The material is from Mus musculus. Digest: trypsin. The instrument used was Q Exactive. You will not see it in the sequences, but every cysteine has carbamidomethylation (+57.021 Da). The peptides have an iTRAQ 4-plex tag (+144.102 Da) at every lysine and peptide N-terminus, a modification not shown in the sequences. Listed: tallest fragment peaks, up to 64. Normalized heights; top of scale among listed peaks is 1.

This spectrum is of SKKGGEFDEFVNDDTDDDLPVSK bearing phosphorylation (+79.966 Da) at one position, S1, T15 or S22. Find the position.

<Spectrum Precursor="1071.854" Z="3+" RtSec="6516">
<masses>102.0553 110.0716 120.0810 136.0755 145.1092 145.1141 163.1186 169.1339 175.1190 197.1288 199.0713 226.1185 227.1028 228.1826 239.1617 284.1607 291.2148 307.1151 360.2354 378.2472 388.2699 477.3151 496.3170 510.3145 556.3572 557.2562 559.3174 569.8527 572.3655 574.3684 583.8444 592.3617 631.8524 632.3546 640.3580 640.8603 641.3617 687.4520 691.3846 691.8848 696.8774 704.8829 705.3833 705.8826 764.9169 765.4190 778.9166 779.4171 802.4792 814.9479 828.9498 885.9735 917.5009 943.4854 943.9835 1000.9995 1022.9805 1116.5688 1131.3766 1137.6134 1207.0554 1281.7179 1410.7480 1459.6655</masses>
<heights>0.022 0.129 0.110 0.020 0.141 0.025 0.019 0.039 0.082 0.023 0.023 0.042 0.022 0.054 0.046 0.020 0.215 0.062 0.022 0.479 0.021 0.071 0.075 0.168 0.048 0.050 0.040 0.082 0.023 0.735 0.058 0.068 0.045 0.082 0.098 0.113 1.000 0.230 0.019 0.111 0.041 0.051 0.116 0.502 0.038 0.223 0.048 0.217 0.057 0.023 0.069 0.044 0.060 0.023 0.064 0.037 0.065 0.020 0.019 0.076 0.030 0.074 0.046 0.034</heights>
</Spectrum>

SKKGGEFDEFVNDDT[Phospho]DDDLPVSK, modified at T15. Localization to T15 is in line with y2 at 378.2472, y4 at 574.3684 and y5 at 687.4520; localization to S22 is not. T15 fits b8++ at 641.3617, b9++ at 705.8826 and b10++ at 779.4171; the alternative, S1, fails to.

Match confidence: very high, 99%
Marked peaks:
- y1, 291.2148
- y2, 378.2472
- y3, 477.3151
- y3++, 239.1617
- y4, 574.3684
- y5, 687.4520
- y6, 802.4792
- y7, 917.5009
- b6++, 510.3145
- b7++, 583.8444
- b8, 1281.7179
- b8++, 641.3617
- b9, 1410.7480
- b9++, 705.8826
- b10++, 779.4171
- b11++, 828.9498
- b12++, 885.9735
- b13++, 943.4854
- b14++, 1000.9995
- y2-H2O, 360.2354
- y4-H2O, 556.3572
- y12-H3PO4, 1459.6655
- b8-H2O++, 632.3546
- b9-H2O++, 696.8774
- internal PV-CO, 169.1339
- internal PV, 197.1288
- internal PVS, 284.1607
- immonium E, 102.0553
- immonium F, 120.0810
- tag ion, 145.1092